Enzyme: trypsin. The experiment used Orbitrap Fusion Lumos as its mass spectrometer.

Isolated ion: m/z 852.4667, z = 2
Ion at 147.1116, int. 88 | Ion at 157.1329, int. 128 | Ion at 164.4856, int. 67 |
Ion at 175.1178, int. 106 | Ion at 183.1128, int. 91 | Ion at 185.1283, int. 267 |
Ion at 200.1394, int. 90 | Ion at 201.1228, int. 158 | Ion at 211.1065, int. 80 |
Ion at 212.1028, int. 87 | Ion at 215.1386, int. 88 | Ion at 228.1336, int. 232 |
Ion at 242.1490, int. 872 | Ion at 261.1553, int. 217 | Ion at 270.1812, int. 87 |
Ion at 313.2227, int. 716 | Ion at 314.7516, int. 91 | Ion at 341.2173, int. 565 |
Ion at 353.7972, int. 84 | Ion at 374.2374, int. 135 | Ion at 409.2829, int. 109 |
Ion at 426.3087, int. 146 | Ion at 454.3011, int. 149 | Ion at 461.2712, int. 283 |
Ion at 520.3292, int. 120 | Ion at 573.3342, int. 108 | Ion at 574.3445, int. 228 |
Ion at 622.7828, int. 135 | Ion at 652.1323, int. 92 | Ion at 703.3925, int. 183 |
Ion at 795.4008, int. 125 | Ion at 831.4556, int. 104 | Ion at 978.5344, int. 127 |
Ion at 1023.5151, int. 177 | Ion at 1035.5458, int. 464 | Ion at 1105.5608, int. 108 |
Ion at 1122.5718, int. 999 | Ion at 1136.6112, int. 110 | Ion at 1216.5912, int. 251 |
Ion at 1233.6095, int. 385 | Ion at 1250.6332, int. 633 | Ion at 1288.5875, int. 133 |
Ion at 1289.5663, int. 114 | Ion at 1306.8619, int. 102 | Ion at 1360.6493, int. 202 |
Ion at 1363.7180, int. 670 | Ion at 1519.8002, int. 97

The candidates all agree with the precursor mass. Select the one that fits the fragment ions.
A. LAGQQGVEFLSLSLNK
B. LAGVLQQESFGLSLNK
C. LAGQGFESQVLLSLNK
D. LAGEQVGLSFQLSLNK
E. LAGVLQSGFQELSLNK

The answer is E, LAGVLQSGFQELSLNK. How many b and y ions does each candidate match? 8 for A, 13 for B, 8 for C, 8 for D and 16 for E.

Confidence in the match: firm
Peak annotations: y1 = 147.1116, a2 = 157.1329, internal LS-H2O = 183.1128, b2 = 185.1283, internal LN-CO = 200.1394, internal LS = 201.1228, internal LN = 228.1336, b3 = 242.1490, y2 = 261.1553, internal GVL = 270.1812, a4 = 313.2227, b4 = 341.2173, y3 = 374.2374, a5 = 426.3087, b5 = 454.3011, y4 = 461.2712, y6 = 703.3925, y7 = 831.4556, y8 = 978.5344, y9 = 1035.5458, y10-NH3 = 1105.5608, y10 = 1122.5718, y11-NH3 = 1233.6095, y11 = 1250.6332, y12 = 1363.7180, y14 = 1519.8002